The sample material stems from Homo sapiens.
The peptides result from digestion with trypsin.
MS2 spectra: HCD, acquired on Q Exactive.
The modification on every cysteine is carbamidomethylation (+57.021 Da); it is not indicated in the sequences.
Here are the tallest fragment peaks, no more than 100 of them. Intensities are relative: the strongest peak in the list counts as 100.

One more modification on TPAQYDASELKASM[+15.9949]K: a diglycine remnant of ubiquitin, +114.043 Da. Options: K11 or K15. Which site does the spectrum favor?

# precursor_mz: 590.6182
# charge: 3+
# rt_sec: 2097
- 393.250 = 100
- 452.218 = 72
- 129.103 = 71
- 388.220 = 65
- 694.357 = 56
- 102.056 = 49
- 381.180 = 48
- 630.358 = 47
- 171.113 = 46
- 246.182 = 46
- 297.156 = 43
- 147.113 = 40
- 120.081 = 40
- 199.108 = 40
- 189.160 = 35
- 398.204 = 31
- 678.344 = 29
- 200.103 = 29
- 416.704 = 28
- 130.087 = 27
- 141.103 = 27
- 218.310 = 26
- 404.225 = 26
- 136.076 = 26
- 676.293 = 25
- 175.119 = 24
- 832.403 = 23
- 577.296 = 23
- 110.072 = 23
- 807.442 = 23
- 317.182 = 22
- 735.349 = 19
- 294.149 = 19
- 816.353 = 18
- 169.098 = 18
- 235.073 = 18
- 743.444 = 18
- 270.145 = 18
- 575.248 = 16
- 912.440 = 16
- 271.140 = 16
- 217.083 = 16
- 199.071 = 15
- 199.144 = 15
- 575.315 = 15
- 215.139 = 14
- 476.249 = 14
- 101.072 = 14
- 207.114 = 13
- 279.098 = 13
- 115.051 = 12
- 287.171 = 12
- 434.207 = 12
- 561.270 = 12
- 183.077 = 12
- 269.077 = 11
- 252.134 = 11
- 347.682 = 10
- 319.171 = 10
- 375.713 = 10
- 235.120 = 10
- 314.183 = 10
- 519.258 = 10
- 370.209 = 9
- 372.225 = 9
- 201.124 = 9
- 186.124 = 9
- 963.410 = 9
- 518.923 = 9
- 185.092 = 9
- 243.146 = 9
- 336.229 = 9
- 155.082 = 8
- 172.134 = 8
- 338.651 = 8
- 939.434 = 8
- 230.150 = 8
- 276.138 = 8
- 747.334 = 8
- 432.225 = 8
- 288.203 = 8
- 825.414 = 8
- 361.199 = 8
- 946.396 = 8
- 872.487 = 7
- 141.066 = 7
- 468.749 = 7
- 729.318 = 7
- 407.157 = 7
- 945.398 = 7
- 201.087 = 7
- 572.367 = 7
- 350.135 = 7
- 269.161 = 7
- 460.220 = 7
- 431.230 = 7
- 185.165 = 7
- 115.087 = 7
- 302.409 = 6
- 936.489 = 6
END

The site is K11, and the peptide is written TPAQYDASELK[+114.0429]ASM[+15.9949]K. Putting the modification on K11 matches y1 at 147.113, y2 at 294.149 and y4 at 452.218; putting it on K15 does not.

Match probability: 99%
Ion assignments: 452.218 y4 | 129.103 y1-H2O | 388.220 y4-CH4SO | 694.357 y5 | 102.056 imm E | 381.180 y3 | 630.358 y5-CH4SO | 171.113 a2 | 297.156 internal-PAQ | 147.113 y1 | 199.108 b2 | 398.204 b4 | 130.087 y1-NH3 | 404.225 y6²⁺ | 136.076 imm Y | 676.293 b6 | 807.442 y6 | 317.182 y3-CH4SO | 294.149 y2 | 816.353 b8-H2O | 743.444 y6-CH4SO | 270.145 b3 | 575.248 internal-PAQYD | 101.072 imm Q | 434.207 y4-H2O | 561.270 b5 | 252.134 b3-H2O | 347.682 y5²⁺ | 370.209 a4 | 372.225 y6-CH4SO²⁺ | 963.410 b9 | 230.150 y2-CH4SO | 276.138 y2-H2O | 747.334 b7 | 946.396 b9-H2O+i | 872.487 y7-CH4SO | 468.749 y7²⁺ | 729.318 b7-H2O | 407.157 internal-QYD | 945.398 b9-H2O | 350.135 internal-YDA | 460.220 internal-PAQY | 936.489 y7